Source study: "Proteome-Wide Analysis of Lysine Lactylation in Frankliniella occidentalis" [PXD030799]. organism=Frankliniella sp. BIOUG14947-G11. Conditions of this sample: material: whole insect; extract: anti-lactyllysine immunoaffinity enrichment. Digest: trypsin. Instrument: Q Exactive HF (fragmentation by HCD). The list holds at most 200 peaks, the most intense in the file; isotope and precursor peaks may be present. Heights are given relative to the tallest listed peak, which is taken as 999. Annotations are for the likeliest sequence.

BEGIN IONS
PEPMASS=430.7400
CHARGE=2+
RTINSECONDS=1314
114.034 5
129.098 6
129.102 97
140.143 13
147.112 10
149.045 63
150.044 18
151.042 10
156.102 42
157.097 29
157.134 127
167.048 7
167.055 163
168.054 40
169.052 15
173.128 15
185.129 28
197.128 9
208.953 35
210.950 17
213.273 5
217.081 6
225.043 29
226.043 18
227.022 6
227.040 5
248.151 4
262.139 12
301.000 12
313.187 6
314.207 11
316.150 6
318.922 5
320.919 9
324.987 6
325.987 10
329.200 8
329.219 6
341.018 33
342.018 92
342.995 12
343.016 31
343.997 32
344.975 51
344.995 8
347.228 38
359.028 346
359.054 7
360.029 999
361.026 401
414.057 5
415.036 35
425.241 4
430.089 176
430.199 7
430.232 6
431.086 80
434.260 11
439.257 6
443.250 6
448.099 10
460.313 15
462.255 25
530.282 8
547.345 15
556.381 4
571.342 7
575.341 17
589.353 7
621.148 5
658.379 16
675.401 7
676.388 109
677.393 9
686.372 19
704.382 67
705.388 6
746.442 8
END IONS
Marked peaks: 147.112 [y(1)], 262.139 [y(2)], 462.255 [y(3)], 575.341 [y(4)], 704.382 [y(5)], 157.097 [b(2)], 686.372 [y(5)-H2O], 129.102 [a(2)], 705.388 [y(5) iso1]
First choice: GVELK(lac)DK
Confidence: 40%
Next best: another sequence or form 60%
Neutral mass: 859.465 Da